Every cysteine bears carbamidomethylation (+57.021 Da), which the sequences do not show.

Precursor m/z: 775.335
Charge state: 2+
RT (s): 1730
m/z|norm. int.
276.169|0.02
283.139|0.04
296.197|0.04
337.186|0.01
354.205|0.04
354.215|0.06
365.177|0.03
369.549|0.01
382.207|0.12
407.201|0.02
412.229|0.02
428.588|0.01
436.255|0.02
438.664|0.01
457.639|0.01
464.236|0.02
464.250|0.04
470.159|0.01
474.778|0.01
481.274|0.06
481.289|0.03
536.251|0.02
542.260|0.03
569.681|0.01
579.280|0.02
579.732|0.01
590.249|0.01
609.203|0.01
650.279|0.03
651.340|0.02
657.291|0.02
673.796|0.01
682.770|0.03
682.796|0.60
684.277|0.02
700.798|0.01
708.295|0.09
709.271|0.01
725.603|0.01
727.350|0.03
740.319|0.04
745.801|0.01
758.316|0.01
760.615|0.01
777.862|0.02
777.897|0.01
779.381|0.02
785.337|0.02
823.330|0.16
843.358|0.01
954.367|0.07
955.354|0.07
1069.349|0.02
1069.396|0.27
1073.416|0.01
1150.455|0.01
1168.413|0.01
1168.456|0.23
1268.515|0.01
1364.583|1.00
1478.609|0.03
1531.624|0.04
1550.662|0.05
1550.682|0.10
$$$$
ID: ANPVVDMDGDEMTR, 0.99
Explained intensity: 77%
Backbone bonds with an ion: 11 of 13
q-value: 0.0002
From protein: Isocitrate dehydrogenase [NADP] (CCNA_02607, A0A0H3C9I5)
Species: Caulobacter vibrioides
Neutral mass: 1548.655 Da
Peptide ends: one end was not made by the enzyme
Residues whose order the peaks leave open: G9-D10, T13-R14
Peak assignments: 1364.58 y12; 682.80 y12 2+; 1069.40 y9; 1168.46 y10; 823.33 y7; 382.21 b4; 708.30 y6; 954.37 y8; 481.27 b5; 354.22 a4; 464.25 b5-NH3; 283.14 b3; 296.20 PVV internal; 1478.61 y13; 365.18 b4-NH3; 727.35 b7; 276.17 y2; 657.29 PVVDMD internal; 536.25 y4; 407.20 y3; 579.28 b6-NH3; 1150.46 y10-H2O; 673.80 y12-H2O 2+

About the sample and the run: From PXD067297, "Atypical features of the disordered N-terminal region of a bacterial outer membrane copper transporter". The sample under study is from Caulobacter vibrioides NA1000. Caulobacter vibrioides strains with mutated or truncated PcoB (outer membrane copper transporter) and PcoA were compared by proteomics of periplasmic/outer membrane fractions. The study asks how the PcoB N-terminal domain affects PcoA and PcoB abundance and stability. Sample details: strain: NA1000; medium: PYE. Cleavage enzyme: trypsin. MS/MS acquired on timsTOF Pro.